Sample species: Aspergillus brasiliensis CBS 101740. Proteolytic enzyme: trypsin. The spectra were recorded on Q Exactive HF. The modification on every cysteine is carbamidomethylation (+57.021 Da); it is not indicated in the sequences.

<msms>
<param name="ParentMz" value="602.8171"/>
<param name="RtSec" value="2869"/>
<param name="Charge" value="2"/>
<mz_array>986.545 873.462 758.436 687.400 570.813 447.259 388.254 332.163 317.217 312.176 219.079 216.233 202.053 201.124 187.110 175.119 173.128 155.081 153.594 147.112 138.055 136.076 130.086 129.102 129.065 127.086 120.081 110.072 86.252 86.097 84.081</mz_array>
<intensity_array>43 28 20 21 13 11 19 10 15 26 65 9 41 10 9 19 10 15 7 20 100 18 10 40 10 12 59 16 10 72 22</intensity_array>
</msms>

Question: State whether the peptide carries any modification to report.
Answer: Yes. On the peptide: oxidation on M2.

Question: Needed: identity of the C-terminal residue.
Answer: K (lysine).

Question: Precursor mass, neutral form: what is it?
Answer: The m/z less the proton mass (1.00728), all multiplied by 2, is 1203.620 Da.

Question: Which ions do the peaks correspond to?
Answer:
* 147.112 = y1
* 317.217 = y3
* 388.254 = y4
* 687.400 = y7
* 758.436 = y8
* 873.462 = y9
* 986.545 = y10
* 219.079 = b2
* 332.163 = b3
* 129.102 = y1-H2O
* 130.086 = y1-NH3
* 155.081 = b2-CH4SO
* 570.813 = parent-CH4SO²⁺
* 129.065 = internal-AG
* 84.081 = immonium K-NH3
* 86.097 = immonium L/I

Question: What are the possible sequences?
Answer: AM(ox)LDAGEIAGLK
Conf.: near certain